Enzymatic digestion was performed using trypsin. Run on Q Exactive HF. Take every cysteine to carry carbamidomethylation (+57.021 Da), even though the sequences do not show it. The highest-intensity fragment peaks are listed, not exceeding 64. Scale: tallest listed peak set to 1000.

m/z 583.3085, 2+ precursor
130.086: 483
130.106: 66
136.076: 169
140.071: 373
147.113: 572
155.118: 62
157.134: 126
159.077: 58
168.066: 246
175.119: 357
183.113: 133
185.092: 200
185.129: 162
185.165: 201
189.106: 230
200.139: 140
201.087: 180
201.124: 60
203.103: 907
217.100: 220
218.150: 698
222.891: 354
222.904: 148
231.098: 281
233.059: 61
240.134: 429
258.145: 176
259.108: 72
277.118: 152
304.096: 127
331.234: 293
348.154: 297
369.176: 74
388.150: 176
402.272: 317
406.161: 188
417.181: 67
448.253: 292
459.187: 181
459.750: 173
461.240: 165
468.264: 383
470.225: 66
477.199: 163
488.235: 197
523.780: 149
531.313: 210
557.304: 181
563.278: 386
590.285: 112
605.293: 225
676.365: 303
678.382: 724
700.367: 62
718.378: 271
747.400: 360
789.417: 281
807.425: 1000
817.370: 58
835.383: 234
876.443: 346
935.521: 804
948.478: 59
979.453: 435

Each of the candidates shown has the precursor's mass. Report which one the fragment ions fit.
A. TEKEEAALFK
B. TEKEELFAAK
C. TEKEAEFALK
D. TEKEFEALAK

D; TEKEFEALAK.

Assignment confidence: 99%
Peak identities:
y1-NH3: 130.086
y1: 147.113
internal-AL-CO: 157.134
internal-AL: 185.129
y2-H2O: 200.139
internal-EA: 201.087
y2-NH3: 201.124
a2: 203.103
y2: 218.150
b2: 231.098
internal-EK-H2O: 240.134
internal-EK: 258.145
internal-EF-H2O: 259.108
internal-EF: 277.118
y3: 331.234
internal-FEA: 348.154
internal-EFE-H2O: 388.150
y4: 402.272
internal-EFE: 406.161
y8-NH3++: 459.750
internal-FEAL: 461.240
y8++: 468.264
b4-H2O: 470.225
internal-EFEA: 477.199
b4: 488.235
y9-H2O++: 523.780
y5: 531.313
y6: 678.382
y7-H2O: 789.417
y7: 807.425
b7-H2O: 817.370
b7: 835.383
y8: 935.521